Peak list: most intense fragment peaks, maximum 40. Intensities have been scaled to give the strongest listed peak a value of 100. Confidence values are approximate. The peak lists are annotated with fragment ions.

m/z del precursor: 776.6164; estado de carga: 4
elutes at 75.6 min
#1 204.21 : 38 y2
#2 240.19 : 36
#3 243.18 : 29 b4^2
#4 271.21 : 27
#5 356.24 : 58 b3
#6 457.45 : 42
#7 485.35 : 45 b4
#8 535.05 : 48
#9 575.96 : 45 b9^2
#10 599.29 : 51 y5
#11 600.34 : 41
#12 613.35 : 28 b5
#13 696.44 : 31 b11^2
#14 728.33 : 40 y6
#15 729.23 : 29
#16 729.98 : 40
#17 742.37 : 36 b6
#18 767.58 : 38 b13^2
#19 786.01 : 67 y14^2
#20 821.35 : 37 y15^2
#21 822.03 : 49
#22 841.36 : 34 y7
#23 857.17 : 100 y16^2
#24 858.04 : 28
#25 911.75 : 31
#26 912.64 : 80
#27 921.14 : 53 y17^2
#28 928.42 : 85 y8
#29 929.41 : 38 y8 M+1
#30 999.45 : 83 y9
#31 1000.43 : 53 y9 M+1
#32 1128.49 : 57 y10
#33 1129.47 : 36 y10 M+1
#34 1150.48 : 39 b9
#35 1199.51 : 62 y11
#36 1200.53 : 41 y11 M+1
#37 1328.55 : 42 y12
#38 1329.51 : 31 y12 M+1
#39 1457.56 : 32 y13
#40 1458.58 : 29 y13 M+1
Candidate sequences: {"KQVEQEKC[+47.9847]ELQAALEEAEASLEHEEGK": "uncertain", "KQVEQEKC[+47.9847]EIQAALEEAEASLEHEEGK": "uncertain"}
I/L variants: identical fragment masses.
Measured neutral mass: 3102.436 Da

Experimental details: The sample under study is from Homo sapiens. Sample details: material: skeletal muscle biopsy; clinical group: healthy (no neuromuscular disorder); extract: whole tissue protein lysate, tryptic digest. Proteolytic enzyme: trypsin. Fragmentation: HCD; instrument: Orbitrap Fusion Lumos. MS2 resolution: low (0.5 m/z tolerance).